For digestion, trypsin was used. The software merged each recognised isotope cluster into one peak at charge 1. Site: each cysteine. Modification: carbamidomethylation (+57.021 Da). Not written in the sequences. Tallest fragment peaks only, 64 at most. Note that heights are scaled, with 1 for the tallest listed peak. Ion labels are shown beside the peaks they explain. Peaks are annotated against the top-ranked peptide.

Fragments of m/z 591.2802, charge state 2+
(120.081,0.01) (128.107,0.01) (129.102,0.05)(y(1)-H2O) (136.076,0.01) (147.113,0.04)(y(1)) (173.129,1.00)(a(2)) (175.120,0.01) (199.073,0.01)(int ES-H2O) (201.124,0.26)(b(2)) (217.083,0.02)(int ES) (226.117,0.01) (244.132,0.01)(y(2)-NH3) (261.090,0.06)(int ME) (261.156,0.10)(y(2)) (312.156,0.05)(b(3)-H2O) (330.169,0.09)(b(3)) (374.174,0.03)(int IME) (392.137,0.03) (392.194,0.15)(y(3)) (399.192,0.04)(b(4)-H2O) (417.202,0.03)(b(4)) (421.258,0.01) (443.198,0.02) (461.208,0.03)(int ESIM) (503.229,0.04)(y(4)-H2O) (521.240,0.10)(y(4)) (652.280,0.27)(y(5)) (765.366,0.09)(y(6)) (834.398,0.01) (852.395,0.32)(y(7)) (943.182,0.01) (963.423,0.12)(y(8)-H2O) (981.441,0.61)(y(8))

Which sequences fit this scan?
SIESIMEMNK (0.99)